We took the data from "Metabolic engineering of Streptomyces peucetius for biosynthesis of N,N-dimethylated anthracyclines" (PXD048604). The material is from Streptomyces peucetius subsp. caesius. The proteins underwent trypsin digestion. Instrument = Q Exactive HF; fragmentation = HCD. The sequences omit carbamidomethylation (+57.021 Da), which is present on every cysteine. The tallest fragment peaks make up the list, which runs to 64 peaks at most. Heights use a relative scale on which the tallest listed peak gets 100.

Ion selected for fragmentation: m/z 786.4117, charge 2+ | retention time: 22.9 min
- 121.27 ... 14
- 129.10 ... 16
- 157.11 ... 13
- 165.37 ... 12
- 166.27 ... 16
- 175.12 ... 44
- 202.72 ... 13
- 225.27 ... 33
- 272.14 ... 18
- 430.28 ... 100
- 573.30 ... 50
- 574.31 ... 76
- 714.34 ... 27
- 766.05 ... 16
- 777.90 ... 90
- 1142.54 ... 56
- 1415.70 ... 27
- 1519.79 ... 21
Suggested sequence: RDEAIEQGKDAIAR
Conf.: probable, 90%
Other candidates: -
Modified residues: none | Monoisotopic mass: 1570.8063 Da | Cleavages seen: 5 of 13 | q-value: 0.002 | Protein match: RelA/SpoT family protein (OGH68_06210, A0ABY6I529) | Protein's organism: Streptomyces peucetius | Precursor neutral mass: 1570.809 Da | Residues whose order the peaks leave open: E3-E6, Q7-D10, A11-A13
Interpreted peaks: 175.12 y1 +R, 430.28 y4 +AIA, 1415.70 y13, 272.14 b2 +RD, 714.34 b6, 1142.54 b10, 157.11 y1-H2O, 777.90 precursor-NH3^2